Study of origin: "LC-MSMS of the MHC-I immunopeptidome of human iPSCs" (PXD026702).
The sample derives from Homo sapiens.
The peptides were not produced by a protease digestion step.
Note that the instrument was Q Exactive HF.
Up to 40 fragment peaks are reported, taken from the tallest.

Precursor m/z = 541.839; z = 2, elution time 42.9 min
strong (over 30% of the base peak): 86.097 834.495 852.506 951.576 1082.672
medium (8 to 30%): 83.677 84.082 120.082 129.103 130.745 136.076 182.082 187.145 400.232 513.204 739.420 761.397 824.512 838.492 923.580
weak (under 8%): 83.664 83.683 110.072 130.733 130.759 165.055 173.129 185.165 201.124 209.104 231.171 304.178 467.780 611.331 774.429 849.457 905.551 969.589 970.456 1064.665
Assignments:
* 231.171 = y2 +VL
* 400.232 = b3 +RKD
* 611.331 = b5 +PN
* 739.420 = b6 +K
* 852.506 = b7 +L
* 951.576 = b8 +V
* 834.495 = b7-H2O
* 467.780 = b8-NH3^2+
* 824.512 = a7
* 923.580 = a8
* 1082.672 = p
* 84.082 = immonium K-NH3
* 86.097 = immonium L/I
Likeliest peptide: RKDPNKLVL
Confidence in the match: 99%
Formula: C48H87N15O13
Share of listed intensity explained: 65%
Bond coverage: 5 of 8
Protein: Glutamine synthetase (GLUL, P15104)
Species: Homo sapiens
Neutral mass: 1081.663 Da
Order not shown by the fragments: R1-D3, P4-N5